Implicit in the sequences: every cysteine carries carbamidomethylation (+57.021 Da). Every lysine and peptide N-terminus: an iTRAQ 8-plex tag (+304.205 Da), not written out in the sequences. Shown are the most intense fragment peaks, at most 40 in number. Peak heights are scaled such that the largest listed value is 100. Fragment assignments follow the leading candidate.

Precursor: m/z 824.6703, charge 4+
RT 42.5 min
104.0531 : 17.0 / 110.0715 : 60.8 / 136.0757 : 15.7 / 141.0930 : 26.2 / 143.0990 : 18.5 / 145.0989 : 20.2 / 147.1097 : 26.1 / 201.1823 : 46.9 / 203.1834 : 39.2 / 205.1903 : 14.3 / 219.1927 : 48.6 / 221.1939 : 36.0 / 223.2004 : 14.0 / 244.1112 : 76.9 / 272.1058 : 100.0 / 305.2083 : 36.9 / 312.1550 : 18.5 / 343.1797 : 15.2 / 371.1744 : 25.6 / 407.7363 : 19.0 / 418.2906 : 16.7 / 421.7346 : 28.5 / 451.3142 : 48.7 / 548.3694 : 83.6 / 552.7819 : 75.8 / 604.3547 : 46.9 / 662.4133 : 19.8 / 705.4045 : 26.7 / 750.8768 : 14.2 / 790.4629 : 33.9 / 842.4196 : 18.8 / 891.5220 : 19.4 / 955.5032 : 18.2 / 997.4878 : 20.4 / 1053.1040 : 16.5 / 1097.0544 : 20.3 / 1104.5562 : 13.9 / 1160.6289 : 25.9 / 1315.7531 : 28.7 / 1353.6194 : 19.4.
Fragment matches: 451.3142: y1+; 997.4878: y6+; 418.2906: b1+; 604.3547: b3+; 705.4045: b4+; 421.7346: b5++; 1104.5562: b7+; 552.7819: b7++; 110.0715: Imm-H; 136.0757: Imm-Y; 305.2083: cleaved tag
Match: LADTHFDPFYKPGSNAECGEK (90%)
Mods: only the fixed ones | Calculated monoisotopic mass: 3294.6747 Da | Bond coverage: 7 of 20 | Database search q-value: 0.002 | Protein: Sphingomyelin phosphodiesterase B (C7M84_008974, A0A3R7QMX9) | Protein's organism: Penaeus vannamei | Precursor neutral mass: 3294.652 Da | Specificity: one end was not made by the enzyme | Residues whose order the peaks leave open: A2-D3, F6-D7, P8-N15, A16-E20

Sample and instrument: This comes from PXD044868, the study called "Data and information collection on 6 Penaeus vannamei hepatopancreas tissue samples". The sample derives from Penaeus vannamei. Experimental condition: material: hepatopancreas; treatment: white spot syndrome virus infection; time: 12 h post infection. Peptides were generated by digestion with trypsin. Instrument of acquisition: Q Exactive HF.